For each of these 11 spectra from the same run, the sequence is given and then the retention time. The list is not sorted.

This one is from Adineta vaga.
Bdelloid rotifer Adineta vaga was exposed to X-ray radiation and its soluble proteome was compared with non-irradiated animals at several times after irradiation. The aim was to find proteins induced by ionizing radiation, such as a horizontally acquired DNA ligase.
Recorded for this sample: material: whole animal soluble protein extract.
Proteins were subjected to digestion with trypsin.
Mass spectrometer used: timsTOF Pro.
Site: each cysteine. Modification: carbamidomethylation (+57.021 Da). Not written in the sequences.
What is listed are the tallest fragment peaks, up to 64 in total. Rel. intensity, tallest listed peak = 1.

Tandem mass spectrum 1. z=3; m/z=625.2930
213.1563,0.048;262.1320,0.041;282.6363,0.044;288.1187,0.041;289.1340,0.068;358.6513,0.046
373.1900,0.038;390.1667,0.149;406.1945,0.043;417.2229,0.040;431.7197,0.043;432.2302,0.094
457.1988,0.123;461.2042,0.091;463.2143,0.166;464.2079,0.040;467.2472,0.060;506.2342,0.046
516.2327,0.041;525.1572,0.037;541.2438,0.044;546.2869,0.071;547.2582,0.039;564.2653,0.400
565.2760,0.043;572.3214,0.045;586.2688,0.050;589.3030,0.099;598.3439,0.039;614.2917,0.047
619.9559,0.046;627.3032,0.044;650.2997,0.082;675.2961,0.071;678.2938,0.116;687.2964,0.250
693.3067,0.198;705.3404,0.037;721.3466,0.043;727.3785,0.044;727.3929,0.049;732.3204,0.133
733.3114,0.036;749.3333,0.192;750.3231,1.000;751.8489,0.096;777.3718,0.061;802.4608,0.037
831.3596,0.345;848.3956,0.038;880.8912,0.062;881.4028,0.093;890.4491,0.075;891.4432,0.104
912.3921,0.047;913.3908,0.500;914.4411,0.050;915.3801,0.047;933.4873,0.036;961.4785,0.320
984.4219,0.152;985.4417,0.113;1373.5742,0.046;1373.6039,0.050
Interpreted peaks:
- 406.19: y4
- 463.21: y5
- 564.27: y6
- 282.64: y6 2+
- 693.31: y7
- 750.32: y8
- 913.39: y9
- 457.20: y9 2+
- 984.42: y10
- 1373.57: y13
- 687.30: y13 2+
- 831.36: y15 2+
- 880.89: y16 2+
- 213.16: b2
- 373.19: b3
- 598.34: b5
- 727.38: b6
- 890.45: b7
- 961.48: b8
- 675.30: y7-H2O
- 732.32: y8-H2O
- 733.31: y8-NH3
- 678.29: y13-H2O 2+
- 933.49: a8
- 288.12: int. GET
- 289.13: int. CK
- 390.17: int. PEY
- 461.20: int. PEYA
Ranked matches: {"LVCKPEYAYGETGSGDK": "99%"}
RT (min): 25.8

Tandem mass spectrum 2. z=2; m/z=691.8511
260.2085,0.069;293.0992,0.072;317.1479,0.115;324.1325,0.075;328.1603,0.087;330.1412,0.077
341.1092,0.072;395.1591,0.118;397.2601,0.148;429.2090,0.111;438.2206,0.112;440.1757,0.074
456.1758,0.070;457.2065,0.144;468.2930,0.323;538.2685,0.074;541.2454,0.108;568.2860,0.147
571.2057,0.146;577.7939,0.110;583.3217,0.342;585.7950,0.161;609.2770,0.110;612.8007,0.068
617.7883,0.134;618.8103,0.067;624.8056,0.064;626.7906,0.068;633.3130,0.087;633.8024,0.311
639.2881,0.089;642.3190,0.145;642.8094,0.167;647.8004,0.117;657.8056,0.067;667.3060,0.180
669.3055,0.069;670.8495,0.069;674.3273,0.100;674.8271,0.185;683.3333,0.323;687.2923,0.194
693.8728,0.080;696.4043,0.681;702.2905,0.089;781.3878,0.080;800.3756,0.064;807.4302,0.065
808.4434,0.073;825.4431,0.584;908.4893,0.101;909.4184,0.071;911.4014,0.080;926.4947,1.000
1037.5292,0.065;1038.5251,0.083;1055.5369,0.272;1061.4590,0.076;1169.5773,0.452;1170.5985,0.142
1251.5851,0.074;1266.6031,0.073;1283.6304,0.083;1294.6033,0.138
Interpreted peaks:
- 397.26: y3
- 468.29: y4
- 583.32: y5
- 696.40: y6
- 825.44: y7
- 926.49: y8
- 1055.54: y9
- 1169.58: y10
- 1283.63: y11
- 642.32: y11 2+
- 328.16: b3
- 457.21: b4
- 687.29: b6
- 800.38: b7
- 807.43: y7-H2O
- 908.49: y8-H2O
- 1037.53: y9-H2O
- 1038.53: y9-NH3
- 1266.60: y11-NH3
- 633.31: y11-H2O 2+
- 633.80: y11-NH3 2+
- 440.18: b4-NH3
- 429.21: a4
- 683.33: parent-NH3 2+
- 324.13: int. DAH
Ranked matches: {"VNNETELDAHLK": "99%"}
RT (min): 23.4

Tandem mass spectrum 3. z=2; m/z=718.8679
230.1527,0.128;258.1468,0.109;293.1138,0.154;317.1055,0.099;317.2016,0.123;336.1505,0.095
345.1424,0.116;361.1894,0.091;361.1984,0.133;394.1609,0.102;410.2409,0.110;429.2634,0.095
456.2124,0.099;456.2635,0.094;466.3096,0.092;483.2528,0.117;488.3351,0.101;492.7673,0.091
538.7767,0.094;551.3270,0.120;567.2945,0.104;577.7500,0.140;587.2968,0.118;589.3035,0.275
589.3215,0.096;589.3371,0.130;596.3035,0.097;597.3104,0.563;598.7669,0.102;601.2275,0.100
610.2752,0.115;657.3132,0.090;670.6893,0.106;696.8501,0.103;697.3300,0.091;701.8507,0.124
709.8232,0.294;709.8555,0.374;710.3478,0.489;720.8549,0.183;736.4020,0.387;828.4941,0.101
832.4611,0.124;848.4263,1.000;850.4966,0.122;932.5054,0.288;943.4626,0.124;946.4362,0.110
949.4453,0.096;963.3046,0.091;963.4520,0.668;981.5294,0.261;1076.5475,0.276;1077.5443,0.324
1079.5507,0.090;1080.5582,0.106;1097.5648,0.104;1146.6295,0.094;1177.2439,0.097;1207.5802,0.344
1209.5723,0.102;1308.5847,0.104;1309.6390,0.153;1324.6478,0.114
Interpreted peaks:
- 589.34: y5
- 848.43: y7
- 963.45: y8
- 1076.55: y9
- 538.78: y9 2+
- 1207.58: y10
- 230.15: b2
- 361.19: b3
- 589.30: b5
- 949.45: b8
- 567.29: b10 2+
- 946.44: y8-NH3
- 456.26: b4-H2O
- 709.86: parent-H2O 2+
- 710.35: parent-NH3 2+
- 1077.54: y9 isotope
Ranked matches: {"KTMLDQMTALER": "99%"}
RT (min): 50.1

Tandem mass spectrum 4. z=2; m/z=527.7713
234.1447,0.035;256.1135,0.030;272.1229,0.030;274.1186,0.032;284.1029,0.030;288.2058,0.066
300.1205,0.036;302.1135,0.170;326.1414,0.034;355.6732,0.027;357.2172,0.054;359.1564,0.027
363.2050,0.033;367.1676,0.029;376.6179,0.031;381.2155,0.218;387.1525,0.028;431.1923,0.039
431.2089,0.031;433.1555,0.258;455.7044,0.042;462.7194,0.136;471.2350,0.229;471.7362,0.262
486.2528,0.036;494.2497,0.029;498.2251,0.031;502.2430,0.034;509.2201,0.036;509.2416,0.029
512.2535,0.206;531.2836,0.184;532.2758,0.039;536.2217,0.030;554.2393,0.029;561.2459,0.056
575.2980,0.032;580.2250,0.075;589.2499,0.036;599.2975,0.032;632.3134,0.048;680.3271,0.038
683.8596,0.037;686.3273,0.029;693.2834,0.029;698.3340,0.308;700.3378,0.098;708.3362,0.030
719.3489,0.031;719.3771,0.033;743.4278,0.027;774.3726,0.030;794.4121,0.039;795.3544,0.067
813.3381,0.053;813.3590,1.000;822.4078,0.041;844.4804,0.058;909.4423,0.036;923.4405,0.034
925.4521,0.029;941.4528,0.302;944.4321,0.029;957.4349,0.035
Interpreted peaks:
- 234.14: y2
- 381.22: y3
- 512.25: y4
- 698.33: y5
- 813.36: y6
- 941.45: y7
- 471.24: y7 2+
- 357.22: b3
- 363.21: y3-H2O
- 494.25: y4-H2O
- 680.33: y5-H2O
- 795.35: y6-H2O
- 923.44: y7-H2O
- 462.72: y7-NH3 2+
- 274.12: int. DW-CO
- 302.11: int. DW
- 433.16: int. DWM
- 561.25: int. KDWM
- 580.23: int. DWMF
- 471.74: y7 2+ isotope
Ranked matches: {"LKDWMFSK": "99%"}
RT (min): 36.0

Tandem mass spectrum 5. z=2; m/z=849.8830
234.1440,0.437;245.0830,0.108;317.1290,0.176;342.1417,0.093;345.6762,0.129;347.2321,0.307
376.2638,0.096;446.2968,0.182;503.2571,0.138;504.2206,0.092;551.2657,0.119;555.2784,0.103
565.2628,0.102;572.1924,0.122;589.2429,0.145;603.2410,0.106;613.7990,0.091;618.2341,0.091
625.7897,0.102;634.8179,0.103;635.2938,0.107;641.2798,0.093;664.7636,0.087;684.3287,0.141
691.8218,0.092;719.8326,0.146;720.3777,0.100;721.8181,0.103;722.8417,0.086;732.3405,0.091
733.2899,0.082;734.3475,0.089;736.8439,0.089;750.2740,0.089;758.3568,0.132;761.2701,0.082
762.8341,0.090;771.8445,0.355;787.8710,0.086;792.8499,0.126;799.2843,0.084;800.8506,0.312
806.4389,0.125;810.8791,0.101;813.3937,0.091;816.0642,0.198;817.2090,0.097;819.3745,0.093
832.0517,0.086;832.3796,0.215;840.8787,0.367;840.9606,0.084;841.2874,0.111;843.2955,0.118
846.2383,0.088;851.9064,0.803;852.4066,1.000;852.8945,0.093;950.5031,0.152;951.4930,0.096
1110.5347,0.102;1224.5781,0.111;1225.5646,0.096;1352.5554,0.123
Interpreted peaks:
- 234.14: y2
- 347.23: y3
- 446.30: y4
- 806.44: y7
- 950.50: y9
- 1110.53: y10
- 1224.58: y12
- 691.82: y14 2+
- 771.84: y15 2+
- 317.13: b3
- 589.24: b7
- 1352.56: b14
- 762.83: y15-H2O 2+
- 840.88: parent-H2O 2+
Ranked matches: {"VGCGTGGCGSCTVVISK": "99%"}
RT (min): 27.8

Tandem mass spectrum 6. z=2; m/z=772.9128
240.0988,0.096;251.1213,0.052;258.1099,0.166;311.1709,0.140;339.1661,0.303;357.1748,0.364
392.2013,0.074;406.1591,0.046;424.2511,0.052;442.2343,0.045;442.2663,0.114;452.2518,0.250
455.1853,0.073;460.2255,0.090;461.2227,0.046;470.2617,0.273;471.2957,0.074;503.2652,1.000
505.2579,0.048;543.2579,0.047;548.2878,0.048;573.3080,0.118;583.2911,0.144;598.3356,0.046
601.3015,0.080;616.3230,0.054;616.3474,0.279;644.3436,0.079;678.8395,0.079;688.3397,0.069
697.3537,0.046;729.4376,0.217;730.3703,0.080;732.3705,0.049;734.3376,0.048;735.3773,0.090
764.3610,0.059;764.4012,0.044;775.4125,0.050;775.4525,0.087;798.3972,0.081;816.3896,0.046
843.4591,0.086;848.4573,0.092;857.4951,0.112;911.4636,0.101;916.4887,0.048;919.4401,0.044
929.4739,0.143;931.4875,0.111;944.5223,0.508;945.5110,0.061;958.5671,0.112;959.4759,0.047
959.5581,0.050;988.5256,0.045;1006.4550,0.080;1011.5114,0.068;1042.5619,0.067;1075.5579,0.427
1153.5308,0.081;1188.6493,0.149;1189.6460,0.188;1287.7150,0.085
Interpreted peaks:
- 503.27: y4
- 616.35: y5
- 729.44: y6
- 857.50: y7
- 1075.56: y9
- 1188.65: y10
- 1287.72: y11
- 258.11: b2
- 357.17: b3
- 470.26: b4
- 688.34: b6
- 816.39: b7
- 929.47: b8
- 1042.56: b9
- 240.10: b2-H2O
- 339.17: b3-H2O
- 452.25: b4-H2O
- 798.40: b7-H2O
- 911.46: b8-H2O
- 442.27: a4
- 764.40: parent-NH3 2+
- 460.23: int. IM(ox)AQ
- 1189.65: y10 isotope
Ranked matches: {"EQVIM(ox)AQILPCVK": "99%"}
RT (min): 69.0

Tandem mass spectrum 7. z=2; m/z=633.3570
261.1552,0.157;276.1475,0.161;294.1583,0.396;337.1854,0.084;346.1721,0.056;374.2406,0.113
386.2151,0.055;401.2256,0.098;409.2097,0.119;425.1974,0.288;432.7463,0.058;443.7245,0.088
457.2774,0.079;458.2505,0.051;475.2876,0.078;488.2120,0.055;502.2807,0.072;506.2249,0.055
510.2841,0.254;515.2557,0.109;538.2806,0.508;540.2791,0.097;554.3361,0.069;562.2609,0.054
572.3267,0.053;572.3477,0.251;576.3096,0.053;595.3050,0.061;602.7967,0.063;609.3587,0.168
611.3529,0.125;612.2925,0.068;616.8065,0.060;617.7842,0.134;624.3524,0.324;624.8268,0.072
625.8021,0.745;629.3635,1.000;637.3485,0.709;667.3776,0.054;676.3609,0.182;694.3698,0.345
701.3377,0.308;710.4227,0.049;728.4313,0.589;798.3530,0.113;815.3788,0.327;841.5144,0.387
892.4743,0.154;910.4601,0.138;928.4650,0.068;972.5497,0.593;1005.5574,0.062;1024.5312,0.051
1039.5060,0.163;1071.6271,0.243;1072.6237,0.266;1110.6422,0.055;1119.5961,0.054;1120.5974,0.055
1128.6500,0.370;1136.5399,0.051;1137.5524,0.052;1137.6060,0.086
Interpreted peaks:
- 261.16: y3
- 374.24: y4
- 475.29: y5
- 572.35: y6
- 629.36: y7
- 728.43: y8
- 841.51: y9
- 972.55: y10
- 1071.63: y11
- 1128.65: y12
- 294.16: b3
- 425.20: b4
- 538.28: b5
- 637.35: b6
- 694.37: b7
- 892.47: b9
- 1005.56: b10
- 1119.60: b12
- 457.28: y5-H2O
- 554.34: y6-H2O
- 611.35: y7-H2O
- 710.42: y8-H2O
- 1110.64: y12-H2O
- 276.15: b3-H2O
- 676.36: b7-H2O
- 510.28: a5
- 609.36: a6
- 624.35: parent-H2O 2+
- 401.23: int. GVML
- 1072.62: y11 isotope
- 1120.60: b12 isotope
Ranked matches: {"HGVMLVGPTLGGK": "99%"}
RT (min): 38.5

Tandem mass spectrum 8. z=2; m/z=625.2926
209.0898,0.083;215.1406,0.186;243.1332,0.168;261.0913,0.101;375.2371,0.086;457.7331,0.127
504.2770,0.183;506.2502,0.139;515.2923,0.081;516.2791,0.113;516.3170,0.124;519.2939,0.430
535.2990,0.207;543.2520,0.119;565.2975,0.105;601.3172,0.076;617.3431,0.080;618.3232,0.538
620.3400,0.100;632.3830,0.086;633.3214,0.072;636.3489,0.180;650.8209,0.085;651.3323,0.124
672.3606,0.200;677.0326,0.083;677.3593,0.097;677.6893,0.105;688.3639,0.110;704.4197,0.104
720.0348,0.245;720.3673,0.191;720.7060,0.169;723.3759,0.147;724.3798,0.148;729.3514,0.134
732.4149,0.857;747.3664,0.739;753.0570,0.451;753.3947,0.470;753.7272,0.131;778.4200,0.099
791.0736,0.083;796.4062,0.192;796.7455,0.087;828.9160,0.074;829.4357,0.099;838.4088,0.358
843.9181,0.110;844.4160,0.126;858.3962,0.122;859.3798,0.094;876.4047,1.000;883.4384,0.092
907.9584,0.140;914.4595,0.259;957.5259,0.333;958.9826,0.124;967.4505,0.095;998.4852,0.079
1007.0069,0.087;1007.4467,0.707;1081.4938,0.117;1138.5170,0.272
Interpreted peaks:
- 375.24: y3
- 504.28: y4
- 618.32: y5
- 747.37: y6
- 876.40: y7
- 1007.45: y8
- 243.13: b2
- 729.35: y6-H2O
- 858.40: y7-H2O
- 859.38: y7-NH3
- 215.14: a2
Ranked matches: {"ELMEENESLR": "99%"}
Probable second peptide in the scan: HRPDLIPQFK, 2+, precursor 625.85. Ions: b4 506.25, y4 519.29, b6 732.41, b8 957.53
RT (min): 32.3

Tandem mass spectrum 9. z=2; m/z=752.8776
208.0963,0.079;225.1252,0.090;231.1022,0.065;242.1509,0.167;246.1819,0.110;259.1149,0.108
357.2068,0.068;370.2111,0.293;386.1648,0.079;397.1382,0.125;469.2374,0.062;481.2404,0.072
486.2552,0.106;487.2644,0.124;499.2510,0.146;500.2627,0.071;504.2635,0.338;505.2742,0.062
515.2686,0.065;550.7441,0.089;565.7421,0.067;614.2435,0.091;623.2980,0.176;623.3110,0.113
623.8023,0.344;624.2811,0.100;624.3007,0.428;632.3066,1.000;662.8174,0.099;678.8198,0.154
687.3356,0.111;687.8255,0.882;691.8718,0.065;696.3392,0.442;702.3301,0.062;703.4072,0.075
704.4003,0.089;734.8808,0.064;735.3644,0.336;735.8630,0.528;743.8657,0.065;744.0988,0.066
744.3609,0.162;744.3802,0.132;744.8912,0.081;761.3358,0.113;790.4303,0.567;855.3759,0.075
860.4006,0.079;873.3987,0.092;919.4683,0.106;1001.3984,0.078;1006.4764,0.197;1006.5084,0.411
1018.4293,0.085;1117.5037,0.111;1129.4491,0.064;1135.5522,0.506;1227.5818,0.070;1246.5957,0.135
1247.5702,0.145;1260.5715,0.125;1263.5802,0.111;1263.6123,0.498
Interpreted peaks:
- 246.18: y2
- 504.26: y4
- 703.41: y6
- 790.43: y7
- 919.47: y8
- 1006.51: y9
- 1135.55: y10
- 1263.61: y11
- 632.31: y11 2+
- 696.34: y12 2+
- 242.15: b2
- 370.21: b3
- 499.25: b4
- 873.40: b8
- 486.26: y4-H2O
- 1246.60: y11-NH3
- 623.30: y11-H2O 2+
- 623.80: y11-NH3 2+
- 687.34: y12-H2O 2+
- 687.83: y12-NH3 2+
- 225.13: b2-NH3
- 481.24: b4-H2O
- 855.38: b8-H2O
- 743.87: parent-H2O 2+
- 744.36: parent-NH3 2+
- 624.30: y11-NH3 2+ isotope
Ranked matches: {"LQQESESAKEEVK": "99%"}
RT (min): 7.9

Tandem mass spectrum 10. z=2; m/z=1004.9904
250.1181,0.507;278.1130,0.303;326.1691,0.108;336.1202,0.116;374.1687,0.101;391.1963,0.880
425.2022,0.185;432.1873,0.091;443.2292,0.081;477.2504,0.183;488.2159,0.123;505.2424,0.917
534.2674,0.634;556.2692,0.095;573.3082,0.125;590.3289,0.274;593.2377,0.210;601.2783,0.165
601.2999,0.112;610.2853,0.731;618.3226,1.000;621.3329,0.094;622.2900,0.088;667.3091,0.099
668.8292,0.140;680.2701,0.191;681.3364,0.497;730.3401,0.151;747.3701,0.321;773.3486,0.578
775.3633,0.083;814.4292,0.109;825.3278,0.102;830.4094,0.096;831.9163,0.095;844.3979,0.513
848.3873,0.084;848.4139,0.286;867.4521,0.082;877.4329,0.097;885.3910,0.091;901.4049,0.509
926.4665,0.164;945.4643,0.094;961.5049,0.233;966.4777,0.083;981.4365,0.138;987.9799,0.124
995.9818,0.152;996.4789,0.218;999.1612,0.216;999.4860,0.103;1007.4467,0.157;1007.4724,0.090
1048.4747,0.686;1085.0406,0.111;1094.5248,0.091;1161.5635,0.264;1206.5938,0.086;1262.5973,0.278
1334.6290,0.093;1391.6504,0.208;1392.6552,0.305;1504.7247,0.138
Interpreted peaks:
- 425.20: y3
- 610.29: y5
- 773.35: y6
- 901.40: y7
- 1048.47: y8
- 1161.56: y9
- 1262.60: y10
- 1391.65: y11
- 1504.72: y12
- 278.11: b2
- 391.20: b3
- 505.24: b4
- 618.32: b5
- 747.37: b6
- 848.41: b7
- 961.50: b8
- 374.17: b3-NH3
- 488.22: b4-NH3
- 601.30: b5-NH3
- 730.34: b6-NH3
- 830.41: b7-H2O
- 250.12: a2
- 590.33: a5
- 995.98: parent-H2O 2+
- 996.48: parent-NH3 2+
- 1392.66: y11 isotope
Ranked matches: {"NYLNIETLFQYGQYDK": "99%"}
RT (min): 86.3

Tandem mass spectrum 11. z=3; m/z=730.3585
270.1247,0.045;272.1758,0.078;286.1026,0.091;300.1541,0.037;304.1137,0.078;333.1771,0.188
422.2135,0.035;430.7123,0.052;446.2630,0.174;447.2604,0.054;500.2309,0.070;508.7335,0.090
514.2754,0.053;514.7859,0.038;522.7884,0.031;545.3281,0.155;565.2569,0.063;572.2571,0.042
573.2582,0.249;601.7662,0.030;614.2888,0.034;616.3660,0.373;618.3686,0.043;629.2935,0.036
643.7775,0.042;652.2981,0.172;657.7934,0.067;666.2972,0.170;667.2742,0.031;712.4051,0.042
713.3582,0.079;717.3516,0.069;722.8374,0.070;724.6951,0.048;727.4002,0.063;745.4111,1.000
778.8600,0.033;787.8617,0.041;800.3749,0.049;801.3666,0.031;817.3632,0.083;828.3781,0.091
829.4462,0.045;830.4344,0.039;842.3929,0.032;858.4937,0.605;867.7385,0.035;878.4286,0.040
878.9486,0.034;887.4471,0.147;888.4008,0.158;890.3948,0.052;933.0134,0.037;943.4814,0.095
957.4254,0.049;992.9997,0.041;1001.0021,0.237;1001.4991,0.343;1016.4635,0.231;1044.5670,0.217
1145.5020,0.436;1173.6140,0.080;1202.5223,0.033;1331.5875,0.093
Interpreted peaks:
- 333.18: y3
- 446.26: y4
- 545.33: y5
- 616.37: y6
- 745.41: y7
- 858.49: y8
- 1044.57: y9
- 522.79: y9 2+
- 1173.61: y10
- 943.48: y16 2+
- 1001.00: y17 2+
- 304.11: b3
- 817.36: b7
- 888.40: b8
- 1016.46: b9
- 508.73: b9 2+
- 1145.50: b10
- 573.26: b10 2+
- 1331.59: b11
- 666.30: b11 2+
- 722.84: b12 2+
- 727.40: y7-H2O
- 514.28: y9-NH3 2+
- 878.43: y15-NH3 2+
- 286.10: b3-H2O
- 657.79: b11-NH3 2+
- 724.70: parent-NH3 3+
- 300.15: int. EAV
- 1001.50: y17 2+ isotope
Ranked matches: {"STDLDREAQEWIEAVIGEK": "99%"}
RT (min): 94.6